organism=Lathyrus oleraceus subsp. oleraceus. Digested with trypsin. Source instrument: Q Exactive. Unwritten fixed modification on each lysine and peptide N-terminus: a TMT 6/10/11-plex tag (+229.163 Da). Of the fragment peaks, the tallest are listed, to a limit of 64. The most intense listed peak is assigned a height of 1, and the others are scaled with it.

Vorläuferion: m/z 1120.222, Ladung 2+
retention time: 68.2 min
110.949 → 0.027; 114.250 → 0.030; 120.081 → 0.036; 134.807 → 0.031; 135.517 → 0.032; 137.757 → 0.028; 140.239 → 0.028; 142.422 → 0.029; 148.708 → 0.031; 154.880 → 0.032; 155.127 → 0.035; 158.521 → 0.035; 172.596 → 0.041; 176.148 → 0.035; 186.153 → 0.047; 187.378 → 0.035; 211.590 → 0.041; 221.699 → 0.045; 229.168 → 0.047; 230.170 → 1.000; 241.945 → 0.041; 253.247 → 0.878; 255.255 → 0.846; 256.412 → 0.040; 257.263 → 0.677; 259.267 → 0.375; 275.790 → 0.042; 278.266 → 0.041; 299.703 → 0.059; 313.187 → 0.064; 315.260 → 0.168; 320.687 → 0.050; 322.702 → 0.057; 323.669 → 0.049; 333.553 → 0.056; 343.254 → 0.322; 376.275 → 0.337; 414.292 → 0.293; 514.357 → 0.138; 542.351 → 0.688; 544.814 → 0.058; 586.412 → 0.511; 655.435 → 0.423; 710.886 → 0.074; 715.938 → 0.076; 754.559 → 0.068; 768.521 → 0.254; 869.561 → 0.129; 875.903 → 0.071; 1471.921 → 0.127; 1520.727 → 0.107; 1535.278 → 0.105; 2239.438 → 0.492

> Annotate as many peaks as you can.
{"tag ion": 230.170, "AQL internal": 313.187, "a1": 315.260, "b1": 343.254, "y1": 376.275, "b2": 414.292, "a3": 514.357, "b3": 542.351, "y3": 586.412, "b4": 655.435, "b5": 768.521, "b6": 869.561, "y9": 1471.921, "prec": 2239.438}

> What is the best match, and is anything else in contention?
LAQLITLEQGKPLK
ID confidence: very high, 99%